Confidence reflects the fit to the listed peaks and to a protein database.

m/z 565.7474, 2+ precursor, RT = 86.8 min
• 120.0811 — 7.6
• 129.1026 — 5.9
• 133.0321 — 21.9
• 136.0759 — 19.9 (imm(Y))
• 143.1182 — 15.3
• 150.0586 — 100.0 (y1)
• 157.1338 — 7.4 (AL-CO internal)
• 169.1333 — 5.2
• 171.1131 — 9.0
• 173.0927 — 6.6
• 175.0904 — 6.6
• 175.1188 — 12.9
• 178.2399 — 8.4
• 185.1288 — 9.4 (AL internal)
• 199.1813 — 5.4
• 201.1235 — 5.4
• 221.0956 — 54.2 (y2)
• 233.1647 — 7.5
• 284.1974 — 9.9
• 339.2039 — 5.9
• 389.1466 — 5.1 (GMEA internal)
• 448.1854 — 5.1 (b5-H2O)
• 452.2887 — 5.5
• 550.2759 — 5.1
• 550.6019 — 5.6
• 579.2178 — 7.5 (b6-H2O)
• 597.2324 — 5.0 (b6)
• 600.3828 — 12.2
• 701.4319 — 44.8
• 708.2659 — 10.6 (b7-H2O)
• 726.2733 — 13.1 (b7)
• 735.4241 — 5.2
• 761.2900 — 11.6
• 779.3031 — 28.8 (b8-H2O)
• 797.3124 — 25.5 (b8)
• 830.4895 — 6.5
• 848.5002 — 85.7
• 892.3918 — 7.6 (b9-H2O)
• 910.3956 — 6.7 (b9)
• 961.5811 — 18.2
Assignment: TGSYGMEALAM [confident, 99%]
Modifications: none
Elemental formula: C47H75N11O17S2
Monoisotopic mass: 1129.4784 Da
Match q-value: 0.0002
Residues the ladder does not order: T1-M6

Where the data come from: The sample under study is from Moorella thermoacetica ATCC 39073. Sample conditions: strain: ATCC 39073. Cleavage enzyme: trypsin. The instrument in this experiment was Orbitrap Fusion Lumos; ions were fragmented by HCD.